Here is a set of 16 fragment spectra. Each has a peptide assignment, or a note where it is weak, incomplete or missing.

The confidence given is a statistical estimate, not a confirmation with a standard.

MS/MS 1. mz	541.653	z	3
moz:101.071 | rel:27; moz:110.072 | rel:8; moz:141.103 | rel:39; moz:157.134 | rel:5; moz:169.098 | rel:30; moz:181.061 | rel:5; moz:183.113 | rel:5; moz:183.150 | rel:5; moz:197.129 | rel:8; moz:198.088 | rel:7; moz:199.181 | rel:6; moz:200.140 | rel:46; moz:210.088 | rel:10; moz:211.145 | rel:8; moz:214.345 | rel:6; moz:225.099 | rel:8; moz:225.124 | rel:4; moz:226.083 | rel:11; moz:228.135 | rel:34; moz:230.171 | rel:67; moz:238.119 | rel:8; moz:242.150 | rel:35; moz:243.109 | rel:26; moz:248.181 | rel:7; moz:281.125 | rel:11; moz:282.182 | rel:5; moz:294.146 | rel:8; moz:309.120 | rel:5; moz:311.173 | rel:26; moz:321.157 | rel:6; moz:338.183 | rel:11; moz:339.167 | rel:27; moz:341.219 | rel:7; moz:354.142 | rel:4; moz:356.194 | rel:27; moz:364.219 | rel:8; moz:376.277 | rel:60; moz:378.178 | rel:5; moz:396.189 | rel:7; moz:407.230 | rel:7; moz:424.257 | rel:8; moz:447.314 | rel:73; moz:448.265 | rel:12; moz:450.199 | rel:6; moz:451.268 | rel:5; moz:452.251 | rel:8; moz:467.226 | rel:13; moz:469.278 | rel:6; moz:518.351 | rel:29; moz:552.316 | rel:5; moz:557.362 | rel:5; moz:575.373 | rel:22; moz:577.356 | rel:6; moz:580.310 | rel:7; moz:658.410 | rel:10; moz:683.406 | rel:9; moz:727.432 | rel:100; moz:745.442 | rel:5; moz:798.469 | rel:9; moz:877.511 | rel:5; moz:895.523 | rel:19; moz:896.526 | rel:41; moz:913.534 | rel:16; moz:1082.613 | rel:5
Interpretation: none found

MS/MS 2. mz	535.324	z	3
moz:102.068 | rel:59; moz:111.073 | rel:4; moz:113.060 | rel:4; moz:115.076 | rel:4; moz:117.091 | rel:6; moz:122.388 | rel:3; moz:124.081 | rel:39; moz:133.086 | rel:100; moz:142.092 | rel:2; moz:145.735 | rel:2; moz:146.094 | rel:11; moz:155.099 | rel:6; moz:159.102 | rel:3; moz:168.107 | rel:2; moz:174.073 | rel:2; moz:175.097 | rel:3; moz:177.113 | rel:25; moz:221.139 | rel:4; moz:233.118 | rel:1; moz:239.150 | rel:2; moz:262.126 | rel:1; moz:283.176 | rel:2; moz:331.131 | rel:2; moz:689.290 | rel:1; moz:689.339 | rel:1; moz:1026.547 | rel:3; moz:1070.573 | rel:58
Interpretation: unassigned

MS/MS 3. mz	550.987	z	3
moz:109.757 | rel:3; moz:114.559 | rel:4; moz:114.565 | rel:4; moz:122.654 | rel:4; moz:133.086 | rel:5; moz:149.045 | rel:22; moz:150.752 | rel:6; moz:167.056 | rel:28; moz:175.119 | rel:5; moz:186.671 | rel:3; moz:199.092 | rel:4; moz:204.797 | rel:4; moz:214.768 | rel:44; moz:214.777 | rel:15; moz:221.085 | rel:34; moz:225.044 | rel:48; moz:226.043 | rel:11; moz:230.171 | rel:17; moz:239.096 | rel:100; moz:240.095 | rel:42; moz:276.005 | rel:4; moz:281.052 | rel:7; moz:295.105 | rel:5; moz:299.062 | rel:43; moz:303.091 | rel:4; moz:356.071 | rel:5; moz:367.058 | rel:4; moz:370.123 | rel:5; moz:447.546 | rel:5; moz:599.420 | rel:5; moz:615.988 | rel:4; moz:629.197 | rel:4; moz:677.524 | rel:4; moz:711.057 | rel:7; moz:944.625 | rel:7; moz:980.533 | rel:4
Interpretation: no peptide assigned

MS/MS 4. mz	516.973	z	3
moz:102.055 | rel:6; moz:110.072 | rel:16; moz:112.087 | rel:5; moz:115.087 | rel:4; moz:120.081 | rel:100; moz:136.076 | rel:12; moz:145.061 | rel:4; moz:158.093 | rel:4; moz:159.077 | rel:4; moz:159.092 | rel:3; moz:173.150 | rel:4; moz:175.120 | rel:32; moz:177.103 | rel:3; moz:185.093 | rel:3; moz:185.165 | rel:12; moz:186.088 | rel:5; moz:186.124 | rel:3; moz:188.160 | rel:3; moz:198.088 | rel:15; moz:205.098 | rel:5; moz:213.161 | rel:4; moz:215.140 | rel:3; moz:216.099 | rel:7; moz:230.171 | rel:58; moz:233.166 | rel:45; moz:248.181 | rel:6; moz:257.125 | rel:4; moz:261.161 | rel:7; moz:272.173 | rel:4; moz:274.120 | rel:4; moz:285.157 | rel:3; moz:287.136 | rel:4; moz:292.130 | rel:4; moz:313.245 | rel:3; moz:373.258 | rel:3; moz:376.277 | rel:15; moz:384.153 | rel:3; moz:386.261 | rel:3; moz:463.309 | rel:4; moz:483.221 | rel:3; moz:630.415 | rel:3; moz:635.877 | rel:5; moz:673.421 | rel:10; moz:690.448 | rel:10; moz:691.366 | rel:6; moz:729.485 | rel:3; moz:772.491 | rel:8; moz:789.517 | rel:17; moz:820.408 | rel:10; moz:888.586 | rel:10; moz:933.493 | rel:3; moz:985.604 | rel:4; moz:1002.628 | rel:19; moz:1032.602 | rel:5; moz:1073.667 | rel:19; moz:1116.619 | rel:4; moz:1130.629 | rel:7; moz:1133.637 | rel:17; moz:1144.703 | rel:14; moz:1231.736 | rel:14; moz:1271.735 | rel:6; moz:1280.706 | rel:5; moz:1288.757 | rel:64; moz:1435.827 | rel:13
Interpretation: no reliable match

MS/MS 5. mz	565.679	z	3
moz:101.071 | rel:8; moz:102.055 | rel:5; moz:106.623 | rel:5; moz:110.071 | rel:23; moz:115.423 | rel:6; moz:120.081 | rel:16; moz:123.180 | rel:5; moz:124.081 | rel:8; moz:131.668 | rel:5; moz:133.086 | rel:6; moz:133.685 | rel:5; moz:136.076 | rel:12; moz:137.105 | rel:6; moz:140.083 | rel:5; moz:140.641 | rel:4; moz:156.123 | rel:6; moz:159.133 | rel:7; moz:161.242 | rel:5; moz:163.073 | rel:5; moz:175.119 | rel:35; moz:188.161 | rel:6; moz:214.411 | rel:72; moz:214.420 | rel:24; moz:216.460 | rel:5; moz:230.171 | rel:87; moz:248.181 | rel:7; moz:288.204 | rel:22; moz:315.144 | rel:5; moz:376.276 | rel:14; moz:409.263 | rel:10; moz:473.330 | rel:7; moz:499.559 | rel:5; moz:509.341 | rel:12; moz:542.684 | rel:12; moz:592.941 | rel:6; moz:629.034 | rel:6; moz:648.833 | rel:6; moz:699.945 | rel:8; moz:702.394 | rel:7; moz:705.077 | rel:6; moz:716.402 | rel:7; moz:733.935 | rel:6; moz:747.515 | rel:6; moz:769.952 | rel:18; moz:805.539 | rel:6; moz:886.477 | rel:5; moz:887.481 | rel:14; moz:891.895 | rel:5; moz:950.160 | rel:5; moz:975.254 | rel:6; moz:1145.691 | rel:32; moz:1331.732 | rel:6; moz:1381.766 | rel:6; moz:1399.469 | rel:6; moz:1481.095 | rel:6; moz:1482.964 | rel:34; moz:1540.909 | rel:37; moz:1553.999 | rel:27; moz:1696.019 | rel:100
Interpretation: [+229.1629]-TK[+229.1629]EIQSVYIR (tentative, 45%)
Peak labels: 101.071 (imm Q) | 102.055 (imm E) | 136.076 (imm Y) | 175.119 (y1) | 230.171 (tag ion) | 288.204 (y2) | 409.263 (b3 2+) | 1145.691 (b6)

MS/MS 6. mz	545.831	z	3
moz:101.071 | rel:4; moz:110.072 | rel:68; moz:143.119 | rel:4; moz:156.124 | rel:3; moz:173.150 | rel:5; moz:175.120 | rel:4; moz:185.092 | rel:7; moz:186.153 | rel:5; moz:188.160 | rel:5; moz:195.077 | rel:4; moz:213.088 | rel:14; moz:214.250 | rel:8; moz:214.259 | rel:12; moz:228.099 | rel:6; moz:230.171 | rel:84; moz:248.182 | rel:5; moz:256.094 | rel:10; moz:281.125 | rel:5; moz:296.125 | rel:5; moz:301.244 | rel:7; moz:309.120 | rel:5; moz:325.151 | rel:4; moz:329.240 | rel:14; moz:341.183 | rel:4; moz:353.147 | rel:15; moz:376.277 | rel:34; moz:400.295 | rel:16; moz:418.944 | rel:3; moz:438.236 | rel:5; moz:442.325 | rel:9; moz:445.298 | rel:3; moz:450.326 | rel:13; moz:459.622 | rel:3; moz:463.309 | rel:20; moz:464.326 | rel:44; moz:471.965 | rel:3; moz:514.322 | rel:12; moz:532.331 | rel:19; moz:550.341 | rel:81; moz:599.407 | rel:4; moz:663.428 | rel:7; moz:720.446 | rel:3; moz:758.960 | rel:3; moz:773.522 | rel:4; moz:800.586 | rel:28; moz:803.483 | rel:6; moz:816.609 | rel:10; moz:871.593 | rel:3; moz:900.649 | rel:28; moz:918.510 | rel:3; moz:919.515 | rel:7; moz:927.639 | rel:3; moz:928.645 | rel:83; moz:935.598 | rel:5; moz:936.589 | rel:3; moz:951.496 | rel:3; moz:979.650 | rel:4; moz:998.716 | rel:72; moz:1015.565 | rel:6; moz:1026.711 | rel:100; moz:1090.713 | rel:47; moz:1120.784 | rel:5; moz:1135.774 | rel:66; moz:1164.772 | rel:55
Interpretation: unknown

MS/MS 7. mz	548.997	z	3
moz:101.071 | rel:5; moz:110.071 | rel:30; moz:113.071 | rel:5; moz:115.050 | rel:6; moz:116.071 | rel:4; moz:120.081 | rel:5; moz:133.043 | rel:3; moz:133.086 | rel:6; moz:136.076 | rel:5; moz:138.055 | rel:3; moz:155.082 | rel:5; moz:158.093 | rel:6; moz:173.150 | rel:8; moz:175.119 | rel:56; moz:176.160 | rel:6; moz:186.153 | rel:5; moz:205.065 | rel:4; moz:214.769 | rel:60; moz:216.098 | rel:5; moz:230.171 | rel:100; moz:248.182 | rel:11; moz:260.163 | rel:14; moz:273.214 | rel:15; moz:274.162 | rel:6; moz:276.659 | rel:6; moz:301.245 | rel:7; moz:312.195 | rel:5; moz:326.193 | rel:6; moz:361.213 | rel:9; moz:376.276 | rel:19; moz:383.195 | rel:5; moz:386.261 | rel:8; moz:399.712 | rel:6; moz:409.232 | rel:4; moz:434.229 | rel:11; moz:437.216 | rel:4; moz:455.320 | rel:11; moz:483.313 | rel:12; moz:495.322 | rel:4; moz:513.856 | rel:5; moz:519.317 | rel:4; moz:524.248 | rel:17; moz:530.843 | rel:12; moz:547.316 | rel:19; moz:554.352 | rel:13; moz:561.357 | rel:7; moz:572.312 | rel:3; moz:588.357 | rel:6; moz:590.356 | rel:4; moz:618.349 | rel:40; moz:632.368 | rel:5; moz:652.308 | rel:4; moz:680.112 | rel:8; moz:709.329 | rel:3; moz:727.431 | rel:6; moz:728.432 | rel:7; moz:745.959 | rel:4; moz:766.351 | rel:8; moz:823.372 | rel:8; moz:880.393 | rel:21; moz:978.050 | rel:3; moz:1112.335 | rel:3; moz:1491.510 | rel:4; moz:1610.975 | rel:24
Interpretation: none found

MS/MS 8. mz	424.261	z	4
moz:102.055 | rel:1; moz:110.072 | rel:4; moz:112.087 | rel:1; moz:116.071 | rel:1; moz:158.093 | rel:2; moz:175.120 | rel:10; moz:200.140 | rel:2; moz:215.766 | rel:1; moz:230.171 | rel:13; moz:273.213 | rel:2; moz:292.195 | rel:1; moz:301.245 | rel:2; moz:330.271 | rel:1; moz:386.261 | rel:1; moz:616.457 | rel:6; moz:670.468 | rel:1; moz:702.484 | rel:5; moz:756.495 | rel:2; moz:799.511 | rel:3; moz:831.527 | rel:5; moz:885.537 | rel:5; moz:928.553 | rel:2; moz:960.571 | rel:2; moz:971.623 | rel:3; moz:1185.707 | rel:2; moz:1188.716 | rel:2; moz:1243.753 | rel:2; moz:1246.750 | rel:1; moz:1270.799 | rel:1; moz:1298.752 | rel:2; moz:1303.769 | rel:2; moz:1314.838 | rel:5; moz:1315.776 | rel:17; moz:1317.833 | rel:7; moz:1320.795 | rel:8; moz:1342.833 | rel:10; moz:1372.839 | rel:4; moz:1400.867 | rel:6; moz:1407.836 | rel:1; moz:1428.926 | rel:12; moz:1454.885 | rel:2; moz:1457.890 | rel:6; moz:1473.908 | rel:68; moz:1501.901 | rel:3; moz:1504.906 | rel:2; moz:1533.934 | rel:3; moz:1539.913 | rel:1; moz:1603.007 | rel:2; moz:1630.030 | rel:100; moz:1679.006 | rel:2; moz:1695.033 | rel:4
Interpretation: [+229.1629]-M[+15.9949]K[+229.1629]EEGK[+229.1629]IR (good, 90%)
Molecular formula: C65[13C]12H135N16[15N]3O20S | Intensity explained: 19% | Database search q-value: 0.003 | Organism: Homo sapiens
Peak labels: 102.055 (imm E) | 112.087 (imm R-NH3) | 158.093 (y1-NH3) | 175.120 (y1) | 230.171 (tag ion) | 670.468 (b2-CH4SO) | 702.484 (y4) | 799.511 (b3-CH4SO) | 831.527 (y5) | 928.553 (b4-CH4SO) | 960.571 (y6) | 1317.833 (y7) | 1342.833 (b6-CH4SO) | 1501.901 (b7-H2O)

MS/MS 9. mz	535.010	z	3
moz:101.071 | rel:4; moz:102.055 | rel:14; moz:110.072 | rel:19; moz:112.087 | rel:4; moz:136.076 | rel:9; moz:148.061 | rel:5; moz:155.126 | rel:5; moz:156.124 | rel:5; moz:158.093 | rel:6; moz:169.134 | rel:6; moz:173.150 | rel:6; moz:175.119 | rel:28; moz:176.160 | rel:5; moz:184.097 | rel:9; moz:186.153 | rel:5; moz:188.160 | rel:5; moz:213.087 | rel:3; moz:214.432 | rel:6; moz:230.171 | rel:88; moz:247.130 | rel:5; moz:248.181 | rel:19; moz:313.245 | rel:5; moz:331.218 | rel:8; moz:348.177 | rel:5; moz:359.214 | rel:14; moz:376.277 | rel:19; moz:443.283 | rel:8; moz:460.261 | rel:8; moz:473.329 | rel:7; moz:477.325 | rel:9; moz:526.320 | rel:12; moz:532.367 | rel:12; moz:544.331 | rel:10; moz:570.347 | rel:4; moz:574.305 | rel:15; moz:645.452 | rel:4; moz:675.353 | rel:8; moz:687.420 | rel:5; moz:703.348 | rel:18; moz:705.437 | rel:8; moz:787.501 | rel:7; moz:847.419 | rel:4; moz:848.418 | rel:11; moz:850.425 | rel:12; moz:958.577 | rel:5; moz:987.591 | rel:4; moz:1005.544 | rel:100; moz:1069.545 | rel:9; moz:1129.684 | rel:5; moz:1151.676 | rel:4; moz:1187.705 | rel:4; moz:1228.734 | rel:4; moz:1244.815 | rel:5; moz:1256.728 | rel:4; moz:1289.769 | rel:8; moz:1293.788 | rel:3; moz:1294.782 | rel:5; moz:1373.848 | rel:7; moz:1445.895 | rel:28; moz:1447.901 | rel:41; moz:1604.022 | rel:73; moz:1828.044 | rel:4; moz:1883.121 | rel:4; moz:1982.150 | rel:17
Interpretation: [+229.1629]-EQNK[+229.1629]IGVK[+229.1629] (tentative, 60%)
Peak labels: 101.071 (imm Q) | 102.055 (imm E) | 230.171 (tag ion) | 331.218 (a1) | 359.214 (b1) | 376.277 (y1) | 532.367 (y3) | 645.452 (y4) | 958.577 (b4) | 1244.815 (y7)

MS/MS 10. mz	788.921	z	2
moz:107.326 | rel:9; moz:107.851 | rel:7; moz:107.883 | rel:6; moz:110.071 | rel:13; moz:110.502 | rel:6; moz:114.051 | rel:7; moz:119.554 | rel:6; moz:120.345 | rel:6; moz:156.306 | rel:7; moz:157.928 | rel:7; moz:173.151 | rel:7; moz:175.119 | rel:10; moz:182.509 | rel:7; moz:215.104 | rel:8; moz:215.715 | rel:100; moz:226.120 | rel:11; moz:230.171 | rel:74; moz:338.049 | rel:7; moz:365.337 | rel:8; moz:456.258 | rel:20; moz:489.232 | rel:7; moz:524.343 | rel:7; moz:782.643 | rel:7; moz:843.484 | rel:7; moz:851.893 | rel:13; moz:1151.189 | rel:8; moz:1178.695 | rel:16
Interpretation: none found

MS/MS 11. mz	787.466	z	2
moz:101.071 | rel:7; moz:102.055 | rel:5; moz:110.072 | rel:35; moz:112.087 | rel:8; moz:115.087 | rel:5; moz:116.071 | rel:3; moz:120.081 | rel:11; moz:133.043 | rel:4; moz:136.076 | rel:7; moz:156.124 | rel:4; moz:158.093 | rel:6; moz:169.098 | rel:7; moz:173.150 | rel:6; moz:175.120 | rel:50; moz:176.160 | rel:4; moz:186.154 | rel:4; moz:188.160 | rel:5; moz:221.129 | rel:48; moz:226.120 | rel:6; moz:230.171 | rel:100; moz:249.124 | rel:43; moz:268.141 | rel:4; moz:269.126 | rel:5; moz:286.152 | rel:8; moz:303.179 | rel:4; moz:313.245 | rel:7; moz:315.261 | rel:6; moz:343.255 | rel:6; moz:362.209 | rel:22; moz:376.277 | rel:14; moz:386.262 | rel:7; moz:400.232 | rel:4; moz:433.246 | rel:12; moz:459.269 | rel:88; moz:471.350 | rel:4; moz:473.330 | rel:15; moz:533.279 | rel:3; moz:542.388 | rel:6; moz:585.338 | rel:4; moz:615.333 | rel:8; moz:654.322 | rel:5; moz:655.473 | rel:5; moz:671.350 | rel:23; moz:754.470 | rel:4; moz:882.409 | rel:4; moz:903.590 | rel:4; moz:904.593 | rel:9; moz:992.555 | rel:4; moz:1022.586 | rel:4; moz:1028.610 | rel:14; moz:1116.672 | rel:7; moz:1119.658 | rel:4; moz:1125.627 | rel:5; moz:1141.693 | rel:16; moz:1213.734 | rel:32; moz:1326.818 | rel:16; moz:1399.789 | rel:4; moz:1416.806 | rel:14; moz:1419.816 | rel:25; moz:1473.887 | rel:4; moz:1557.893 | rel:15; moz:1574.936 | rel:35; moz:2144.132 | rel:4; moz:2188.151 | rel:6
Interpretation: none found

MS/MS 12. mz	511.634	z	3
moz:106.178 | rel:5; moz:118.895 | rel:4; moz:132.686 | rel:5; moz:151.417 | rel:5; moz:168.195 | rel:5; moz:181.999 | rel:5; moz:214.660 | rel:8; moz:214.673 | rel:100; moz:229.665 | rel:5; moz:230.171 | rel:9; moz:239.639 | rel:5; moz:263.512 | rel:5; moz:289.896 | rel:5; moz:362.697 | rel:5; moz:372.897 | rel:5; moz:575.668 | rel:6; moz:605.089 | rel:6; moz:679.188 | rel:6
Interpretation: none found

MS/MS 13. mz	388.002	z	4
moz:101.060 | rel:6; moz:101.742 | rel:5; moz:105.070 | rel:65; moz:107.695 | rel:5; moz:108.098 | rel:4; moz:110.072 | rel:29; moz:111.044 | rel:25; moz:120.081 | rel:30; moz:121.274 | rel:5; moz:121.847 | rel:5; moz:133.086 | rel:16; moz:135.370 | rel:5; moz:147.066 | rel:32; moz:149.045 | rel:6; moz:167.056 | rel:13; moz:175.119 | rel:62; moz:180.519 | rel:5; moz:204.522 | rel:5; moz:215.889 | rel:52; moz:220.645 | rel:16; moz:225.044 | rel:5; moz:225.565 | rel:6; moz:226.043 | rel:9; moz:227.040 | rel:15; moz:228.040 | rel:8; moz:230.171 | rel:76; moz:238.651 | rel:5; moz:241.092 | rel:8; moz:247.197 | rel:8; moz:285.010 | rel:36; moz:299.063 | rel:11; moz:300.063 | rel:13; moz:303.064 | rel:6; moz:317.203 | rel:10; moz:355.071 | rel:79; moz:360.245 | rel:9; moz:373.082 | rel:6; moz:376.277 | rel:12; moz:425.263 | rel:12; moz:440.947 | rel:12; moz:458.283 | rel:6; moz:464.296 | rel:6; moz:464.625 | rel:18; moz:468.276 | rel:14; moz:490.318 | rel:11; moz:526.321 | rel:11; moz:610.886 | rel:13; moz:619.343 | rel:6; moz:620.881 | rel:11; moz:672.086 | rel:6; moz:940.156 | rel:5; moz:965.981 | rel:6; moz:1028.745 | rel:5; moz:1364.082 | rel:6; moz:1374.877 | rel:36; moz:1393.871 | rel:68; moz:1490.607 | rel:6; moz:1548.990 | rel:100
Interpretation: unassigned

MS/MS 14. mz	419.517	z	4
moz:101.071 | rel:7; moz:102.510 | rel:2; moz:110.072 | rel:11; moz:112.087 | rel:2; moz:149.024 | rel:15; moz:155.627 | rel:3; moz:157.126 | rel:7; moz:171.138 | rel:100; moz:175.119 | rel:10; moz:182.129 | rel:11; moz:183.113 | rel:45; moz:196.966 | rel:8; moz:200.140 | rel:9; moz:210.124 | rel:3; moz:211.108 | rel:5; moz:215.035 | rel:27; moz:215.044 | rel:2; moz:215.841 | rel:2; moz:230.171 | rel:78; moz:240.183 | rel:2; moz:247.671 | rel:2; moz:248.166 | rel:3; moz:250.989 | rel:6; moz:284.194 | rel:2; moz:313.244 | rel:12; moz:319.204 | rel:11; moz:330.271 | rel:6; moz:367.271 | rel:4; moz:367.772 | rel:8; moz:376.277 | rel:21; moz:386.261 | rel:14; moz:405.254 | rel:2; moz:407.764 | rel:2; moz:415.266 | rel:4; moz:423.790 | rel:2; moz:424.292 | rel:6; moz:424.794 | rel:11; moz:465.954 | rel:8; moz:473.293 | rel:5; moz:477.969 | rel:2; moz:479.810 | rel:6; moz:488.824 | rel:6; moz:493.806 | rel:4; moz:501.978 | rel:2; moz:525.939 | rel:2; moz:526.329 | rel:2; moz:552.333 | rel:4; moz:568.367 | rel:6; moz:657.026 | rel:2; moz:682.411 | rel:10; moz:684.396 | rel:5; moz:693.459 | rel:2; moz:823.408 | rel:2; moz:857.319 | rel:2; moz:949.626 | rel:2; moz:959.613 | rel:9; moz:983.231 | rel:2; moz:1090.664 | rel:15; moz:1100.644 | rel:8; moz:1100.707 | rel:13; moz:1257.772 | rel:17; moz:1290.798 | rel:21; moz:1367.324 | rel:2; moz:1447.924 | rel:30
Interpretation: unidentified

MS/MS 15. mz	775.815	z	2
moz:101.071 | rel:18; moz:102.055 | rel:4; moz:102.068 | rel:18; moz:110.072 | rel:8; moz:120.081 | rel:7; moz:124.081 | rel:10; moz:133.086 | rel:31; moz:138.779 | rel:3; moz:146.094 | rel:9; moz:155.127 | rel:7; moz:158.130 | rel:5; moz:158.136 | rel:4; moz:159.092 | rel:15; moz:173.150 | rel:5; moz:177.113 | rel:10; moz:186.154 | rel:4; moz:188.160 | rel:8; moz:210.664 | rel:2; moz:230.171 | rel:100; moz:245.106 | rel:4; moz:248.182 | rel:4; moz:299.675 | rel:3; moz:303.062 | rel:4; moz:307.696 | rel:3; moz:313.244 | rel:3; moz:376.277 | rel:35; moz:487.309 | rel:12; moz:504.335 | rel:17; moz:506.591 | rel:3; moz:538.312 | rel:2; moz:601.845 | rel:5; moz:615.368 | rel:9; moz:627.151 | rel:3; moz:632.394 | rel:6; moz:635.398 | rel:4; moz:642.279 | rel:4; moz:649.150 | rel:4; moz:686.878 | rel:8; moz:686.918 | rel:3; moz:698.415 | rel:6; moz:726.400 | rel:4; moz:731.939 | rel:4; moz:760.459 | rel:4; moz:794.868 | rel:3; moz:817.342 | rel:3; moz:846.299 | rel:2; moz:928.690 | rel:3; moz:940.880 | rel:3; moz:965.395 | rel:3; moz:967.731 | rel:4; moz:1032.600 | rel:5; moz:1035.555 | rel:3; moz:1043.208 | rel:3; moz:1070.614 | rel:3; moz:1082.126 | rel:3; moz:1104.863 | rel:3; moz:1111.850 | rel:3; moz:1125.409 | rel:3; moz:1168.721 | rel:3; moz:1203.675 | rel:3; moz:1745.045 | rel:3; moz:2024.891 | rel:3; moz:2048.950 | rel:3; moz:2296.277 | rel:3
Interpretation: unknown

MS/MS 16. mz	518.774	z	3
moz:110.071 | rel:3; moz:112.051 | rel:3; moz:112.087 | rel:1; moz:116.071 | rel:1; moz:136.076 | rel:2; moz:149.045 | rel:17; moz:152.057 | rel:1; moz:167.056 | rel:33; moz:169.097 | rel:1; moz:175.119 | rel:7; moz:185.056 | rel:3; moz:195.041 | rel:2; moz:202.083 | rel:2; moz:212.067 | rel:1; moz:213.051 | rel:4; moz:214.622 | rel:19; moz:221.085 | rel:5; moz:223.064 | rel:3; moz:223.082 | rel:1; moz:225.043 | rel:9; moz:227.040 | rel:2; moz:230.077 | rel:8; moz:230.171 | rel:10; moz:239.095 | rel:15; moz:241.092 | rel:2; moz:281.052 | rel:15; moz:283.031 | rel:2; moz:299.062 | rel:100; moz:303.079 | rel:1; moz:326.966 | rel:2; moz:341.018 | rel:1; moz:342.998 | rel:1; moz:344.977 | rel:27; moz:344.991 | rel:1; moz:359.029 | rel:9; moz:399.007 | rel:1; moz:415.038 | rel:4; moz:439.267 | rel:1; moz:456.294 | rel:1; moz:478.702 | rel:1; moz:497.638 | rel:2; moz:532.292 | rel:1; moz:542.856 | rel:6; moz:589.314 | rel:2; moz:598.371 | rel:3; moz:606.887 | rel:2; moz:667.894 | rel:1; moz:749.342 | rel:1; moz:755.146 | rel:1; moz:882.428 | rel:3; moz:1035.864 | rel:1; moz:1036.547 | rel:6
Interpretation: no confident match

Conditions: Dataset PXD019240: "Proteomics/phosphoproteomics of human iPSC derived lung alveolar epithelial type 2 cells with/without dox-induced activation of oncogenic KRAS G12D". The sample comes from Homo sapiens. Protease used: trypsin. Note that the instrument was Q Exactive HF-X. Charge deconvolution was applied to those fragments whose charge was readable.